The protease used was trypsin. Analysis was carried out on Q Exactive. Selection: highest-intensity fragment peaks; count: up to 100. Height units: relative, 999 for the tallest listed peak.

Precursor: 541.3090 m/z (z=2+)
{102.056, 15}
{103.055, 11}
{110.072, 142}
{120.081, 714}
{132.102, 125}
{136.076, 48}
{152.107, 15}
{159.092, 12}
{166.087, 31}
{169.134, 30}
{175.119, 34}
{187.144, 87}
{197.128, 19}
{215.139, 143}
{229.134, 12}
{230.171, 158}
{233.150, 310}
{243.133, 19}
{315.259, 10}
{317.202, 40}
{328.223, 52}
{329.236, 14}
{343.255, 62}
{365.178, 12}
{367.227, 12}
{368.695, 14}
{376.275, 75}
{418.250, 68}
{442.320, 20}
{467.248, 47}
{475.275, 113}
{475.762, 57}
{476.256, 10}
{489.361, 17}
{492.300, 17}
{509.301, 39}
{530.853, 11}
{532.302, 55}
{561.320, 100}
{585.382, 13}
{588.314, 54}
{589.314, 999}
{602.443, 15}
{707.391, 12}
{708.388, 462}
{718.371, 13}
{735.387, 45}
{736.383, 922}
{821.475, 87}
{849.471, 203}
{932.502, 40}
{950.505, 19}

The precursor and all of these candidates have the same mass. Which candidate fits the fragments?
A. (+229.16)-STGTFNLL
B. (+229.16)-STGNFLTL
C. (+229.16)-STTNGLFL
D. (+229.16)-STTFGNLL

Which one? B, (+229.16)-STGNFLTL.

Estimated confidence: 99%
Marked peaks:
mz,ion
120.081,imm. F
132.102,y1
215.139,y2-H2O
230.171,intact tag
233.150,y2
317.202,b1
328.223,y3-H2O
418.250,b2
475.275,b3
532.302,prec-H2O++
561.320,a4
589.314,b4
708.388,a5
718.371,b5-H2O
736.383,b5
821.475,a6
849.471,b6
932.502,b7-H2O
950.505,b7